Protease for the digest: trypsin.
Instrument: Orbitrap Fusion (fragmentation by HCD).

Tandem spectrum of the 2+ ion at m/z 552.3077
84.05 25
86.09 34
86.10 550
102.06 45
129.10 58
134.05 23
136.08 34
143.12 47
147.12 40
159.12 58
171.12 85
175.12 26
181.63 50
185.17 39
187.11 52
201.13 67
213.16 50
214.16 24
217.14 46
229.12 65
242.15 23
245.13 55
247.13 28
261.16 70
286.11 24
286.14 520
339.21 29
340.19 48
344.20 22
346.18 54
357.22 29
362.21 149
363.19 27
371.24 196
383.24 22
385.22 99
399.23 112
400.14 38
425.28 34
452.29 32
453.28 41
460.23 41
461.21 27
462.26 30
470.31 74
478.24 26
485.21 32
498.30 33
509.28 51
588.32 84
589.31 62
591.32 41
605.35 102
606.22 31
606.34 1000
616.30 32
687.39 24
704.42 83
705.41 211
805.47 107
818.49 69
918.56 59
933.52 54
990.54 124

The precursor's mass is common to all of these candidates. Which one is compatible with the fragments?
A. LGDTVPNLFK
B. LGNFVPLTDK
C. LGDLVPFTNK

It is C, LGDLVPFTNK.

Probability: 0.99
Labelled peaks: 147.12 = y_1, 261.16 = y_2, 362.21 = y_3, 509.28 = y_4, 606.34 = y_5, 705.41 = y_6, 818.49 = y_7, 933.52 = y_8, 990.54 = y_9, 171.12 = b_2, 286.14 = b_3, 399.23 = b_4, 498.30 = b_5, 129.10 = y_1-H2O, 344.20 = y_3-H2O, 588.32 = y_5-H2O, 589.31 = y_5-NH3, 687.39 = y_6-H2O, 143.12 = a_2, 371.24 = a_4, 470.31 = a_5, 185.17 = internal LV-CO, 201.13 = internal DL-CO, 213.16 = internal LV, 217.14 = internal PF-CO, 229.12 = internal DL, 245.13 = internal PF, 346.18 = internal PFT, 385.22 = internal GDLV, 460.23 = internal PFTN, 86.10 = immonium L/I